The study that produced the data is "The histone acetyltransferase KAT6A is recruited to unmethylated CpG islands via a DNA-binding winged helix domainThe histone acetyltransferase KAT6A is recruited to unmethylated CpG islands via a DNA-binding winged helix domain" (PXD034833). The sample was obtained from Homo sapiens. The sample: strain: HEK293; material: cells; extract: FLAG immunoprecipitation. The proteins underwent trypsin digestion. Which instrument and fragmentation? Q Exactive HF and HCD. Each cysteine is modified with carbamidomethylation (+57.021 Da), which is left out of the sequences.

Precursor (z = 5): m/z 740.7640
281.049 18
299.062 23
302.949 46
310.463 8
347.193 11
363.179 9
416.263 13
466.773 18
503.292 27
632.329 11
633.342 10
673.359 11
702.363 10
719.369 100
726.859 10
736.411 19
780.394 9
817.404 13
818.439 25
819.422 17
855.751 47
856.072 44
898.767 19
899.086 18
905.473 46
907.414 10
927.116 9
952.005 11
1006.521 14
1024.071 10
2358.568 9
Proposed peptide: KTQQLHPVLQKPSVFGNDSDDDDETSVSESLQR (strong, 90%)
Mods: none; Elemental formula: C155H247N45O60; Explained intensity: 58%; Cleavages seen: 13 of 32; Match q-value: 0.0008; Taxon: Homo sapiens
Annotation: 416.26: y3, 466.77: b8²⁺, 503.29: y4, 632.33: y5, 673.36: b18³⁺, 702.36: b19³⁺, 719.37: y6, 736.41: b6, 817.40: b22³⁺, 818.44: y7, 855.75: b23³⁺, 898.77: b24³⁺, 905.47: y8, 1006.52: y9